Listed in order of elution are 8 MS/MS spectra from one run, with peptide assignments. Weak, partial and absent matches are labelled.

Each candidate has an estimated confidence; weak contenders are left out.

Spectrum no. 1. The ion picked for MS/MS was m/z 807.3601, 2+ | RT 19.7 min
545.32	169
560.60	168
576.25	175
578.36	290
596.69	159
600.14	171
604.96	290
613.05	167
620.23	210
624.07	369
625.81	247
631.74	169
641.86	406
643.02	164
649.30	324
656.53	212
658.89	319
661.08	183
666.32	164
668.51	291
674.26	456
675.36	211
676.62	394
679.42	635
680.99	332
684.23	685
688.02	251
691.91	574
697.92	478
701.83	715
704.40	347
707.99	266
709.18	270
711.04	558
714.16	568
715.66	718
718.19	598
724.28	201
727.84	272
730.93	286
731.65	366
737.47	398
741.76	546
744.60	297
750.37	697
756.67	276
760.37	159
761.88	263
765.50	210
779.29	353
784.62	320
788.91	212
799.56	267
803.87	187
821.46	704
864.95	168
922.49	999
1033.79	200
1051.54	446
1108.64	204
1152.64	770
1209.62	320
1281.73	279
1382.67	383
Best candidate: no confident match

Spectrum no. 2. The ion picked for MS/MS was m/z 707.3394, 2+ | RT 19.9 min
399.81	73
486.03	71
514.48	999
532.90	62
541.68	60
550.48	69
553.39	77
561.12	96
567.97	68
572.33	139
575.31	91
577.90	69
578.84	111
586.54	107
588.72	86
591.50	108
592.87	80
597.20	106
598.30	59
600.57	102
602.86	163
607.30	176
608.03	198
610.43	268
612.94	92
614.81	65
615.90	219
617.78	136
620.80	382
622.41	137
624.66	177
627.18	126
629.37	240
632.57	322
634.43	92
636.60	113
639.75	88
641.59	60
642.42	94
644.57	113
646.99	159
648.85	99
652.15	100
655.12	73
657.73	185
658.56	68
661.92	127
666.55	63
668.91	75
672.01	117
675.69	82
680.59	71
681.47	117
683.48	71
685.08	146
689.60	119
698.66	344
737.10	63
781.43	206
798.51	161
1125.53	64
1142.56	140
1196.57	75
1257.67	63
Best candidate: VTADGD[+57.0215]PESGRPR - toss-up; alternatively [+57.0215]-VTADGDPESGRPR - long shot
The peaks do not settle the modification site.
Labelled peaks (first sequence):
y7^2 399.81
y9^2 514.48
y5 572.33
y11^2 607.30
y6-H2O 683.48
parent-H2O^2 698.66
y7-NH3 781.43
y7 798.51
y10 or b11 1142.56
y11-NH3 1196.57

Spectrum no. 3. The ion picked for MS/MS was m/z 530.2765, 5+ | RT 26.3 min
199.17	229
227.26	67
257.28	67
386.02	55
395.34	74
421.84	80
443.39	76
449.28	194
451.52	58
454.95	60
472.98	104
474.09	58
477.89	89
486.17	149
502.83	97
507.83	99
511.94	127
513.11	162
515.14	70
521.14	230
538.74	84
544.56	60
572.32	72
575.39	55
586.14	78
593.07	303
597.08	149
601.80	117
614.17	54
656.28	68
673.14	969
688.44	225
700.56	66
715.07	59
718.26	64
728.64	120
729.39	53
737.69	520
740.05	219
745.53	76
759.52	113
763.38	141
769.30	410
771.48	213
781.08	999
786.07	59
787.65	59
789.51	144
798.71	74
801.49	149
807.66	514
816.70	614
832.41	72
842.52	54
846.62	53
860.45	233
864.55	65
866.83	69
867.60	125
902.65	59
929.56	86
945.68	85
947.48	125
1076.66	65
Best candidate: LLDSTRDLTASEC[+57.0215]ETRPSTPIKR selected as M+1 - near certain
Cleavages seen: 11 of 22
Labelled peaks:
a2 199.17
b2 227.26
y4^2 257.28
y8^2 477.89
y13^3 521.14
y10^2 593.07
y11^2 673.14
y12^2 737.69
y19^3 740.05
y20^3 769.30
y13^2 781.08
b7 801.49
y21^3 807.66
y14^2 816.70

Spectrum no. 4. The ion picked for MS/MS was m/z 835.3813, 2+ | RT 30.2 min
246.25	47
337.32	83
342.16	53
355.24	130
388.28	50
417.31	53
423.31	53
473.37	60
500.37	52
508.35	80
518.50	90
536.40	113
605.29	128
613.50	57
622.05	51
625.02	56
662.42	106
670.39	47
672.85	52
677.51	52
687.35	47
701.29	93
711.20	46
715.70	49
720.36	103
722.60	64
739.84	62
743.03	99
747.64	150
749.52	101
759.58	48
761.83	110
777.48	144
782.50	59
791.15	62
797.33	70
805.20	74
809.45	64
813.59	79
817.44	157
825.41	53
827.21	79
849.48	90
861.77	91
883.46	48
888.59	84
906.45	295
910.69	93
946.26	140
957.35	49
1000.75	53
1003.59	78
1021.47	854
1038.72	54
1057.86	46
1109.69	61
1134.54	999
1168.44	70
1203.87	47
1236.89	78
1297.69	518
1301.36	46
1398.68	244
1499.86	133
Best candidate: GITTYIDED[+57.0215]TEEAR - toss-up; alternatively GITTYIDEDTE[+57.0215]EAR - long shot; alternatively GITTYIDEDTEE[+57.0215]AR - long shot; alternatively GITTYIDE[+57.0215]DTEEAR - long shot
The peaks do not settle the modification site.
Labelled peaks (first sequence):
y2 246.25
b4-H2O 355.24
a5 508.35
b5-H2O 518.50
b5 536.40
y5 605.29
y6 777.48
y7-H2O 888.59
y7 906.45
y8-H2O 1003.59
y8 1021.47
y9 1134.54
y10 1297.69
y11 1398.68
y12 1499.86

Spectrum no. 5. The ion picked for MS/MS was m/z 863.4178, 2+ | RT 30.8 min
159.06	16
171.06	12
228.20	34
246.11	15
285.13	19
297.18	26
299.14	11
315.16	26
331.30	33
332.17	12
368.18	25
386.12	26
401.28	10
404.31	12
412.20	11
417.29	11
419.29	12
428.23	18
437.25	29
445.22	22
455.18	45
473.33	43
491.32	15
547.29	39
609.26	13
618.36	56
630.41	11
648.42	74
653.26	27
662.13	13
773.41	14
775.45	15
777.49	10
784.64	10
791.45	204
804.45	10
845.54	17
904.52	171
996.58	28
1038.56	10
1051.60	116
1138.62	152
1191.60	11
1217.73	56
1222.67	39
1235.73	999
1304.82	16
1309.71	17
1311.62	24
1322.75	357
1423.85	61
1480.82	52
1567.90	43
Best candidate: SASGTSPSFIE[+14.0157]TSEGVR - very likely
Cleavages seen: 12 of 16
Labelled peaks:
b3-H2O 228.20
y3 331.30
b5-H2O 386.12
b6-H2O 473.33
b6 491.32
y5 547.29
y11^2 618.36
y6 648.42
y7 791.45
b9-H2O 804.45
y8 904.52
y9 1051.60
y10 1138.62
y11-H2O 1217.73
y11 1235.73
y12 1322.75
y13 1423.85
y14 1480.82
y15 1567.90

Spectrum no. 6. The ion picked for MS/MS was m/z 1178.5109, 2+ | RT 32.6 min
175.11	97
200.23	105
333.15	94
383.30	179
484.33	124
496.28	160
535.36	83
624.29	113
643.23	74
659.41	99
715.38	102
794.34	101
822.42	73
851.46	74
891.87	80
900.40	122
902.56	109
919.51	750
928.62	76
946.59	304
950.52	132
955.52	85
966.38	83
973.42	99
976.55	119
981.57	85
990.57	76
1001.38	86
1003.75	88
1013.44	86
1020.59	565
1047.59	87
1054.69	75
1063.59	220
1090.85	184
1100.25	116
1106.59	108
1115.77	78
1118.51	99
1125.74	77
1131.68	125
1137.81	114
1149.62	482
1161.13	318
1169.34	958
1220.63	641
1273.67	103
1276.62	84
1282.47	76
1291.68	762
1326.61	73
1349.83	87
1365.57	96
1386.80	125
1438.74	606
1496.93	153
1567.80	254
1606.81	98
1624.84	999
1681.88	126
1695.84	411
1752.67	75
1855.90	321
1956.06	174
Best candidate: QVD[+57.0215]TC[+57.0215]AGEFAAETPYYYSAR - likely
Labelled peaks:
y1 175.11
a2 200.23
y3 333.15
b3-NH3 383.30
b4-NH3 484.33
y4 496.28
b5-H2O 643.23
y5 659.41
b6-NH3 715.38
y6 822.42
b8-H2O 900.40
y7-NH3 902.56
y7 919.51
y16^2 928.62
y8 1020.59
b9-H2O 1047.59
b10-H2O 1118.51
y9-H2O 1131.68
y9 1149.62
parent-H2O^2 1169.34
y10 1220.63
y11-H2O 1273.67
y11 1291.68
y12 1438.74
y13 1567.80
y14-H2O 1606.81
y14 1624.84
y15 1695.84
y16 1855.90

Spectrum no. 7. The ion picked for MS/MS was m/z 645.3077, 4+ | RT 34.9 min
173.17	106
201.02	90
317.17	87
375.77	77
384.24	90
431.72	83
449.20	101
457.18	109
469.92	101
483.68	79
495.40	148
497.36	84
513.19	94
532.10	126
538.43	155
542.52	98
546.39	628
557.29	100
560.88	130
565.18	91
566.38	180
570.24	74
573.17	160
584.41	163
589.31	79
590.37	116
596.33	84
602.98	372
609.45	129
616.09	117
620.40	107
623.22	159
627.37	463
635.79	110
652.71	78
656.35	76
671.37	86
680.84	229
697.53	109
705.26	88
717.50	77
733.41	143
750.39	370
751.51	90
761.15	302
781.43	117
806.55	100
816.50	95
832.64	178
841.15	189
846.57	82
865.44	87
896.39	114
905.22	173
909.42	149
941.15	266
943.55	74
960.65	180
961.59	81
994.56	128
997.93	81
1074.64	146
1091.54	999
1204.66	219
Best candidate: TVAGIAAIAEC[+57.0215]C[+57.0215]GVLPEDPDHEPR selected as M+1 - near certain
Cleavages seen: 12 of 23
Labelled peaks:
a2 173.17
y6^2 375.77
y3-NH3 384.24
b6-H2O 495.40
y4 538.43
y9^2 546.39
b7-H2O 566.38
b7 584.41
y10^2 602.98
b12^2 609.45
y11^2 652.71
y12^2 680.84
b8 697.53
y6-NH3 733.41
y6 750.39
y6 13C 751.51
y13^2 761.15
y14^2 841.15
y7 865.44
y16^2 941.15
y8 994.56
y9 1091.54
y10 1204.66

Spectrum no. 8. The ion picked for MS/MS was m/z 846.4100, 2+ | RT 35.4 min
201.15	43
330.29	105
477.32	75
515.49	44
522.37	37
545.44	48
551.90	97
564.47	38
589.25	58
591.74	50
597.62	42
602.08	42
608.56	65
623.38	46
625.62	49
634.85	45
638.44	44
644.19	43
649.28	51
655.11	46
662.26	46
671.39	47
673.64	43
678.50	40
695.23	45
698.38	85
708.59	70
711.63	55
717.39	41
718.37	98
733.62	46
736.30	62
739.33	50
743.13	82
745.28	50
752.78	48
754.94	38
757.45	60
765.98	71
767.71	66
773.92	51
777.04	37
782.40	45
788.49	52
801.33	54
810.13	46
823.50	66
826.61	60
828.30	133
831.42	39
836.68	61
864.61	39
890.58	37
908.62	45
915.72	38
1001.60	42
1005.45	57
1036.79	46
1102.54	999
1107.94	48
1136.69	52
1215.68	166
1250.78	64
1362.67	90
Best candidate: SLEFLPDD[+57.0215]EALTER - toss-up; alternatively SLEFLPD[+57.0215]DEALTER - long shot; alternatively SLEFLPDDE[+57.0215]ALTER - long shot
The peaks do not settle the modification site.
Labelled peaks (first sequence):
b2 201.15
b3 330.29
b4 477.32
y9^2 551.90
y5 589.25
y6 718.37
y7 890.58
y8 1005.45
y9 1102.54
y10 1215.68
y11 1362.67

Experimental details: Cell pellet bead-beaten in RIPA buffer; proteins separated on 3-8% Tris-acetate gel, silver-stained, sliced by size range, reduced, alkylated, trypsin-digested in gel; nanoLC-MS/MS on Orbitrap Fusion Lumos. Recorded for this sample: run type: fraction series; organism: Candidatus Nanohaloarchaeum antarcticus with Halorubrum lacusprofundi (enrichment co-culture); material: cells (whole cell protein extract); extract: SDS-PAGE gel slice, in-gel trypsin digest; fraction: gel slice 175-315 kDa. Digestion: trypsin. Analysis was carried out on Orbitrap Fusion Lumos. Low-resolution MS/MS; allow 0.5 m/z on fragment masses.